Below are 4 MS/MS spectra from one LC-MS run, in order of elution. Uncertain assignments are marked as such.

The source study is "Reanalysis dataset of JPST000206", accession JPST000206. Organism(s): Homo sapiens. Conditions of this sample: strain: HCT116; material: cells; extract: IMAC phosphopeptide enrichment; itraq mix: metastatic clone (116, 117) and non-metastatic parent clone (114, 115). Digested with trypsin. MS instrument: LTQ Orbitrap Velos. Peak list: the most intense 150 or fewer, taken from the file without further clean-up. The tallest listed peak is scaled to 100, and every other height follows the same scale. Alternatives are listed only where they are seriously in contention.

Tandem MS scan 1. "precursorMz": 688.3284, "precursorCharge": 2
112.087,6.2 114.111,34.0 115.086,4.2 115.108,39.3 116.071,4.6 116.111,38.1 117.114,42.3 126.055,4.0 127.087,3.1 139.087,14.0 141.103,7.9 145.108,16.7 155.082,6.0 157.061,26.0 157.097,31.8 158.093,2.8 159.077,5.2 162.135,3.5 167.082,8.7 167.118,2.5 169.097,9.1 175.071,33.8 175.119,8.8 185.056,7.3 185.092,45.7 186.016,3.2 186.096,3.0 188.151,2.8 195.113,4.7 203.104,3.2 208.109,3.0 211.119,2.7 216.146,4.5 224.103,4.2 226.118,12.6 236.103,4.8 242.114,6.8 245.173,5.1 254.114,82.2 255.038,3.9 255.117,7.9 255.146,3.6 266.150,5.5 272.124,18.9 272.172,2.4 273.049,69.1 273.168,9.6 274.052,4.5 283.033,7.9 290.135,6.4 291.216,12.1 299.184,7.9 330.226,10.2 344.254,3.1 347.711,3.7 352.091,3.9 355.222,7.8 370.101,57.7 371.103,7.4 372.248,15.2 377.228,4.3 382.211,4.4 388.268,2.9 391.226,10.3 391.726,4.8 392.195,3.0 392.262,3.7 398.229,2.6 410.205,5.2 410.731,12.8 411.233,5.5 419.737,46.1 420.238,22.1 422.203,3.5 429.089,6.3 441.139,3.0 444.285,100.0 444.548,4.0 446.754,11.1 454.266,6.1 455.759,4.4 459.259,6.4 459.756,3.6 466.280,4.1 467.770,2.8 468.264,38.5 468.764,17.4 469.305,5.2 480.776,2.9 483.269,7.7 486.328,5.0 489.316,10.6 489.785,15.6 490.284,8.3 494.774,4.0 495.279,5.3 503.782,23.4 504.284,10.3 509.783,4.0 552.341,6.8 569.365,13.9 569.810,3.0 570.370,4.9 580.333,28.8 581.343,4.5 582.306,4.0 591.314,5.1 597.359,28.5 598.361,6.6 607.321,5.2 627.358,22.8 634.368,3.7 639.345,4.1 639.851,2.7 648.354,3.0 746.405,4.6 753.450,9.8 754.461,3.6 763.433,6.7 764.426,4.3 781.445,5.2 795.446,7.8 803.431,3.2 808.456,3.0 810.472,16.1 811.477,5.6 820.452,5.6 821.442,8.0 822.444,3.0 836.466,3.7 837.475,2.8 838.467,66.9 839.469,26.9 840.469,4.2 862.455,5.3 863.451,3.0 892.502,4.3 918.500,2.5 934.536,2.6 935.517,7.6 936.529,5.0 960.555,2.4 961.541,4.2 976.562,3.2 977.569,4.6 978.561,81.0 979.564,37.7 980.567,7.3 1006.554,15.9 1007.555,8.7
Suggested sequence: (+144.10)-ARPQPSGPAPS(+79.97)S [0.95]
Fragment ions:
Imm-R-NH3	112.087
reporter ion	114.111
reporter ion	115.108
reporter ion	116.111
reporter ion	117.114
int GP-CO	127.087
int PA-CO	141.103
whole tag	145.108
int GP	155.082
int PS-CO	157.097
int PS-H2O	167.082
int PA	169.097
y2-H3PO4	175.071
int PS	185.092
int PS isotope	186.096
a1	188.151
b1	216.146
int PSG-H2O	224.103
int PQ	226.118
int PSG	242.114
y2-H2O	255.038
int PAP	266.150
y3-H3PO4	272.124
y2	273.049
y2 isotope	274.052
a2	344.254
y3-H2O	352.091
b2-NH3	355.222
y3	370.101
y3 isotope	371.103
b2	372.248
b6^2	391.226
b6^2 isotope	391.726
int PQPS	410.205
b7-H2O^2	410.731
b7-H2O^2 isotope	411.233
b7^2	419.737
b7^2 isotope	420.238
y4	441.139
b8-H2O^2	459.259
b8^2	468.264
b8^2 isotope	468.764
b3	469.305
b9-H2O^2	494.774
b9^2	503.782
b9^2 isotope	504.284
a4	569.365
a4 isotope	570.370
b4-NH3	580.333
b4	597.359
b4 isotope	598.361
p-H3PO4^2	639.345
p-H3PO4^2 isotope	639.851
a6	753.450
b6-H2O	763.433
b6	781.445
a7	810.472
a7 isotope	811.477
b7-H2O	820.452
b7-NH3	821.442
b7-NH3 isotope	822.444
b7	838.467
b7 isotope	839.469
b7 2nd isotope	840.469
b8-NH3	918.500
b8	935.517
a9	978.561
a9 isotope	979.564
a9 2nd isotope	980.567
b9	1006.554
b9 isotope	1007.555

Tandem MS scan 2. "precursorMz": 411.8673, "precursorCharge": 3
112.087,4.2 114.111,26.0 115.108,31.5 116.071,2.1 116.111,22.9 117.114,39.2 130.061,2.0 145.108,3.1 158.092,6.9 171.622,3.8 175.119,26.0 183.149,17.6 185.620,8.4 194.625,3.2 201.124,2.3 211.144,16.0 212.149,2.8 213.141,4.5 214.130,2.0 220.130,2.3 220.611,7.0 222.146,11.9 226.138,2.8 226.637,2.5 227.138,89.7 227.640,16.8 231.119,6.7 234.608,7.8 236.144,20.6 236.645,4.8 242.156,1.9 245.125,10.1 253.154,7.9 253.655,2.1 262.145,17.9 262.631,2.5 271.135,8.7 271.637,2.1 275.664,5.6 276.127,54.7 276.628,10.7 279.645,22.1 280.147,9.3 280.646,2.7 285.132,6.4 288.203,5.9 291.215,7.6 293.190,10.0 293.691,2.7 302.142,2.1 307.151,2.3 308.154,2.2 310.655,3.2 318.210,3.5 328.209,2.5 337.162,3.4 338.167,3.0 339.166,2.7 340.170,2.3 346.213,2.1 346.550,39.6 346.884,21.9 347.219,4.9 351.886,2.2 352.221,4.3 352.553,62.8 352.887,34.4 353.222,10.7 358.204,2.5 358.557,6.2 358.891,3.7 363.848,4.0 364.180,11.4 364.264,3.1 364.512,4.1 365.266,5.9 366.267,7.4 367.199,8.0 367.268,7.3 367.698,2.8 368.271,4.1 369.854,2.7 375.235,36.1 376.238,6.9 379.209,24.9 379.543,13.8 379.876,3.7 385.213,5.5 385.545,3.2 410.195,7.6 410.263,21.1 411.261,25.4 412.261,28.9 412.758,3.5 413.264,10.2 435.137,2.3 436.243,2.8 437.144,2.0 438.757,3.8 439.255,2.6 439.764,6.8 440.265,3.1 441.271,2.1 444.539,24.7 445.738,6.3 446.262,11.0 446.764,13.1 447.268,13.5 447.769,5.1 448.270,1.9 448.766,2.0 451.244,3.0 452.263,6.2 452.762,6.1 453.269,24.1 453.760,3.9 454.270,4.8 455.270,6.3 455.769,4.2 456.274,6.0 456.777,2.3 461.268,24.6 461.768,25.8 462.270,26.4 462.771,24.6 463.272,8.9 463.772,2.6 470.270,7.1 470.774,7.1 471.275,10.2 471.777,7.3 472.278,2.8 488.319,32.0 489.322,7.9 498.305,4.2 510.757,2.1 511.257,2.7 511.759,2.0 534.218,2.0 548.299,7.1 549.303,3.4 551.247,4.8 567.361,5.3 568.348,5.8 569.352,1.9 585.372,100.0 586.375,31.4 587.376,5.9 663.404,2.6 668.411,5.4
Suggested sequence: (+144.10)-S(+79.97)RT(+79.97)PLISR [0.99]
Fragment ions:
Imm-R-NH3	112.087
reporter ion	114.111
reporter ion	115.108
reporter ion	116.111
reporter ion	117.114
whole tag	145.108
y1-NH3	158.092
y1	175.119
b2-H3PO4^2	185.620
b2^2	234.608
y2-NH3	245.125
b3-H3PO4^2	276.127
b3-H3PO4^2 isotope	276.628
y5^2	293.190
y5^2 isotope	293.691
y3-NH3	358.204
y3	375.235
y3 isotope	376.238
p-H3PO4^3	379.209
p-H3PO4^3 isotope	379.543
p-H3PO4^3 2nd isotope	379.876
int PLIS	411.261
y4	488.319
y4 isotope	489.322
b3-H3PO4	551.247
y5-H2O	567.361
y5-NH3	568.348
y5-NH3 isotope	569.352
y5	585.372
y5 isotope	586.375
y5 2nd isotope	587.376
y6-H3PO4	668.411

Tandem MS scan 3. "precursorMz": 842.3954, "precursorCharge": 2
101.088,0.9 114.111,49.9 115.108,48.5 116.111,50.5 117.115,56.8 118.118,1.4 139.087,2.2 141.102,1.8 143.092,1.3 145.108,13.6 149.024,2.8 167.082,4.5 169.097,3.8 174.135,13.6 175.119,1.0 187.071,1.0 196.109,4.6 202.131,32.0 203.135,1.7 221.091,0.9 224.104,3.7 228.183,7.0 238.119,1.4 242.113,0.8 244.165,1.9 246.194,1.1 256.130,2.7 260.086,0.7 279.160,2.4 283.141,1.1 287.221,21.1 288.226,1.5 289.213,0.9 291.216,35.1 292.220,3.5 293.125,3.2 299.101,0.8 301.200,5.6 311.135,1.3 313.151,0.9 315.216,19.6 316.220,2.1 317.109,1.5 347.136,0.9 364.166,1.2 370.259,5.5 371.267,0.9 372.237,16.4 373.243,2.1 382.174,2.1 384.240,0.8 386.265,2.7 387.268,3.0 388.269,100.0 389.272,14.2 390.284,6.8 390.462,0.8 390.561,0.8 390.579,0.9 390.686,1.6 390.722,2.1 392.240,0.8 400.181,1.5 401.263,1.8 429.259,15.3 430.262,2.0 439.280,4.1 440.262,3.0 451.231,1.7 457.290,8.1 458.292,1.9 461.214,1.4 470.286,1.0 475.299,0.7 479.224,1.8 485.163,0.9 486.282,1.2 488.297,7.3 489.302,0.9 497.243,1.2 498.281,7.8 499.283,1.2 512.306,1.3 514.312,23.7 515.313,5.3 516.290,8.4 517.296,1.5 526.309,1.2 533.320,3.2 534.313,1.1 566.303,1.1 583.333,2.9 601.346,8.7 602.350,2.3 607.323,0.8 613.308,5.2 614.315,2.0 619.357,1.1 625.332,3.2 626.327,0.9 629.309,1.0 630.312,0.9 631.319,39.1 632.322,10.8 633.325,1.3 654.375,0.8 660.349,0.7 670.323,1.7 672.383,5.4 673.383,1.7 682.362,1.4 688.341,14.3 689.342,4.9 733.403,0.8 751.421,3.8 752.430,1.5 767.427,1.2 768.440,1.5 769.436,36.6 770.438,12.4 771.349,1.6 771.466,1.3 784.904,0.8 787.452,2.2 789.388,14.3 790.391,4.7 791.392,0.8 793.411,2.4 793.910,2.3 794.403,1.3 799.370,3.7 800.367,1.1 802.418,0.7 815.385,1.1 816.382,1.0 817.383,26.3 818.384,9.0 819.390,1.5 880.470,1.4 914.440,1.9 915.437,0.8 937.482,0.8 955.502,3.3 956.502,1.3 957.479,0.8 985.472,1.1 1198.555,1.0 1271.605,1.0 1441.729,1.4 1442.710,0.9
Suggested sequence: (+144.10)-GLGGSDGEPASGS(+79.97)PK(+144.10) [0.98]
Fragment ions:
reporter ion	114.111
reporter ion	115.108
reporter ion	116.111
reporter ion	117.115
reporter ion isotope	118.118
int PA-CO	141.102
int PA	169.097
a1	174.135
int GE	187.071
b1	202.131
b1 isotope	203.135
int PAS-H2O	238.119
int PAS	256.130
int GSD	260.086
a2	287.221
a2 isotope	288.226
y1	291.216
y1 isotope	292.220
int PASG	313.151
b2	315.216
b2 isotope	316.220
int GGSD	317.109
y2-H2O	370.259
b3	372.237
b3 isotope	373.243
y2	388.269
y2 isotope	389.272
a4	401.263
b4	429.259
b4 isotope	430.262
y3-H3PO4	457.290
y3-H3PO4 isotope	458.292
a5	488.297
a5 isotope	489.302
b5-H2O	498.281
b5-H2O isotope	499.283
y4-H3PO4	514.312
y4-H3PO4 isotope	515.313
b5	516.290
b5 isotope	517.296
y5-H3PO4	601.346
y5-H3PO4 isotope	602.350
b6-H2O	613.308
b6-H2O isotope	614.315
b6	631.319
b6 isotope	632.322
b6 2nd isotope	633.325
a7	660.349
b7-H2O	670.323
y6-H3PO4	672.383
y6-H3PO4 isotope	673.383
b7	688.341
b7 isotope	689.342
y7-H3PO4	769.436
y7-H3PO4 isotope	770.438
a8	789.388
a8 isotope	790.391
a8 2nd isotope	791.392
p-H3PO4^2	793.411
p-H3PO4^2 isotope	793.910
b8-H2O	799.370
b8-H2O isotope	800.367
b8	817.383
b8 isotope	818.384
b8 2nd isotope	819.390
b9	914.440
b9 isotope	915.437
y9-H3PO4	955.502
y9-H3PO4 isotope	956.502
a10	957.479
b10	985.472
b13-H3PO4	1198.555
y13-H3PO4	1271.605

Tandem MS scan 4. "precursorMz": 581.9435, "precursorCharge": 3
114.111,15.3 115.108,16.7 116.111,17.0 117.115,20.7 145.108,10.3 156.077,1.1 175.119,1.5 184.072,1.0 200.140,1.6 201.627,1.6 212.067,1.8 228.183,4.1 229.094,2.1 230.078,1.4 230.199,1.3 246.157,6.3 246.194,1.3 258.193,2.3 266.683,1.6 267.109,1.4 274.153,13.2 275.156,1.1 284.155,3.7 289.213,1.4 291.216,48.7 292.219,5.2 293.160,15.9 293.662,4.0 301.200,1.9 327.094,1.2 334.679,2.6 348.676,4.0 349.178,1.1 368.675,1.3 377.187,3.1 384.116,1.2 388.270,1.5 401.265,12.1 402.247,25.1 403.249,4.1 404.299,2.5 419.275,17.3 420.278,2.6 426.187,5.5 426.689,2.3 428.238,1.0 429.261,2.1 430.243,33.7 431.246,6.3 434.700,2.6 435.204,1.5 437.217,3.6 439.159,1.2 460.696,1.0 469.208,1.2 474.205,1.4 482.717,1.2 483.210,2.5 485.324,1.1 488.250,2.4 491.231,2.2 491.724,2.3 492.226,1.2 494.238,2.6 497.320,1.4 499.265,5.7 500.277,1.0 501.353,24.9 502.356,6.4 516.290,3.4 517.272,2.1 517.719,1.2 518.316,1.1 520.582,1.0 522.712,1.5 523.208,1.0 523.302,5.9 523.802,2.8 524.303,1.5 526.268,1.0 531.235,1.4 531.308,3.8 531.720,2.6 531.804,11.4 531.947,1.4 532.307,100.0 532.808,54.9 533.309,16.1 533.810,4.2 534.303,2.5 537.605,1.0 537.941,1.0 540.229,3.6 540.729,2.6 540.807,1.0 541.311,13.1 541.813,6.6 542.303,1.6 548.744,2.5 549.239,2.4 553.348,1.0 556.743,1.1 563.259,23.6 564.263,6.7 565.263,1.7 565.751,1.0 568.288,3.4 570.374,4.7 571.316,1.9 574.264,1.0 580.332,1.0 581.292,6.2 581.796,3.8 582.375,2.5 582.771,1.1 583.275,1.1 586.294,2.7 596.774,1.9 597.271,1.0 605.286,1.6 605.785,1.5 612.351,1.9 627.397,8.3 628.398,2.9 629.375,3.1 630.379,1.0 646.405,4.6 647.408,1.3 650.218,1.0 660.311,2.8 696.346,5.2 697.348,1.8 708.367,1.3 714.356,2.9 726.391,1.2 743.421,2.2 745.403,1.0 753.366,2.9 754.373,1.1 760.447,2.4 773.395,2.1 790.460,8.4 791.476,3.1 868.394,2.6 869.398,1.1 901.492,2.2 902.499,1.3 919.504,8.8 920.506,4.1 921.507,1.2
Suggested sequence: (+144.10)-IGDSS(+79.97)QGDNNLQK(+144.10) [0.80]; (+144.10)-IGDS(+79.97)SQGDNNLQK(+144.10) [0.15]
The peaks do not settle the modification site.
Fragment ions under the best match:
reporter ion	114.111
reporter ion	115.108
reporter ion	116.111
reporter ion	117.115
whole tag	145.108
y2-NH3^2	201.627
a1	230.199
b1	258.193
y3^2	266.683
y1	291.216
y1 isotope	292.219
y2-H2O	401.265
a3	402.247
a3 isotope	403.249
y2	419.275
y2 isotope	420.278
b3	430.243
b3 isotope	431.246
b4-H2O	499.265
b4	517.272
b5-H3PO4	586.294
y4-NH3	629.375
y4-NH3 isotope	630.379
y4	646.405
y4 isotope	647.408
b6-H3PO4	714.356
y5-NH3	743.421
y5	760.447